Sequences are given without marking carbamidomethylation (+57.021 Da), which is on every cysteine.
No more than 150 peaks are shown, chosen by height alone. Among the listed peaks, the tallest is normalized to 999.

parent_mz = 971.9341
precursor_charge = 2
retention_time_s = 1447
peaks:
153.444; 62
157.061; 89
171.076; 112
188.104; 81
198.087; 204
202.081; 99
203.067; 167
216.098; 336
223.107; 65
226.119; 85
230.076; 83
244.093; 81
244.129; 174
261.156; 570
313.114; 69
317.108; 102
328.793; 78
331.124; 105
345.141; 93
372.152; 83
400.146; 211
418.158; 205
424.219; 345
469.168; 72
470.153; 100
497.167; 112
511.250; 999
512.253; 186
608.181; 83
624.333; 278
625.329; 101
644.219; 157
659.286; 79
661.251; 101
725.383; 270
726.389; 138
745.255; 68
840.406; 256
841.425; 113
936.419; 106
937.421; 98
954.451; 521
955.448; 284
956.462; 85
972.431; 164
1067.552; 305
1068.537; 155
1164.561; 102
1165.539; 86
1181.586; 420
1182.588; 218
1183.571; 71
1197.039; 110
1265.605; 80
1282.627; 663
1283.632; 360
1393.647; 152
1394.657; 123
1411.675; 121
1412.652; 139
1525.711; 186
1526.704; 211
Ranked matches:
* SDNTNETNLNDTLSYNK (confident)
PTMs: none | Elemental formula: C78H123N23O35 | Calculated monoisotopic mass: 1941.8552 Da | Mass error: -0.8 ppm | Backbone bonds with an ion: 14 of 16 | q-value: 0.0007 | Measured neutral mass: 1941.854 Da | Order not fixed by the main ion series: S1-D2, N16-K17
Peak annotations: {"511.25": "y4", "1282.63": "y11", "261.16": "y2", "954.45": "y8", "1181.59": "y10", "1283.63": "y11 iso1", "424.22": "y3", "216.10": "NT internal", "1067.55": "y9", "955.45": "y8 iso1", "624.33": "y5", "725.38": "y6", "840.41": "y7", "1182.59": "y10 iso1", "1526.70": "y13 iso1", "400.15": "b4-H2O", "418.16": "b4", "198.09": "NT-H2O internal", "1525.71": "y13", "512.25": "y4 iso1", "244.13": "y2-NH3", "203.07": "b2", "644.22": "b6-NH3", "1393.65": "y12-H2O", "726.39": "y6 iso1", "1394.66": "y12-H2O iso1", "1411.68": "y12", "331.12": "DNT internal", "317.11": "b3", "1164.56": "y10-NH3", "661.25": "b6", "202.08": "DN-CO internal", "345.14": "TNE internal", "230.08": "DN internal", "244.09": "NE internal", "188.10": "NT-CO internal", "1265.61": "y11-NH3", "313.11": "DNT-H2O internal", "745.26": "b7-NH3"}

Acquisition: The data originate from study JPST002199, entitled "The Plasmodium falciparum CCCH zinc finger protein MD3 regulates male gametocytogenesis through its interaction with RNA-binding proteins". Conditions of this sample: organism: Plasmodium falciparum. The digest was prepared with trypsin. Note that fragmentation was by HCD.